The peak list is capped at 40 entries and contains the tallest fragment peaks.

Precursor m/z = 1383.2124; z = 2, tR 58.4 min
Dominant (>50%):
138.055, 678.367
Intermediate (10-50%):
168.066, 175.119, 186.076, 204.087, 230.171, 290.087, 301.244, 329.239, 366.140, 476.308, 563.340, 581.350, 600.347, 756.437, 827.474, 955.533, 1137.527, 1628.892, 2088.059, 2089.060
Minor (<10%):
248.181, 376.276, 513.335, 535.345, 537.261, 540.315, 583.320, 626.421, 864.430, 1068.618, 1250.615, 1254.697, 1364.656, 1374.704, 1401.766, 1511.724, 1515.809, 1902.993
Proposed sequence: [+229.1629]-VFSN[+0.9840]GEGTDINFWIQAGVPGASLR
Posterior probability: 99%
Alternatives: none found
Mods: a TMT 6/10/11-plex tag on the N-terminus and deamidation on N4; Mass error: +2.9 ppm; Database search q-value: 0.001; Source protein: Carboxypeptidase Q (Cpq, Q9WVJ3); Residues: 398-421
Annotation:
175.119 y1
600.347 y6
756.437 y8
827.474 y9
955.533 y10
1068.618 y11
1254.697 y12
1401.766 y13
1515.809 y14
1628.892 y15
2088.059 y20
329.239 b1
476.308 b2
563.340 b3
678.367 b4
864.430 b6
1137.527 b9
1250.615 b10
1364.656 b11
1511.724 b12
583.320 y6-NH3
301.244 a1
535.345 a3
1374.704 parent-NH3^2
230.171 intact tag
2089.060 y20+i

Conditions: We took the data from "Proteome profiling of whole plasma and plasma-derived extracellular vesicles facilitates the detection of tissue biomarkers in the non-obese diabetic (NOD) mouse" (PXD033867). The sample is from Mus musculus. Sample conditions: strain: NOD; fraction: HiRIEF fraction 02. Peptides were generated by digestion with trypsin. Fragmentation by HCD; spectra measured on Q Exactive HF.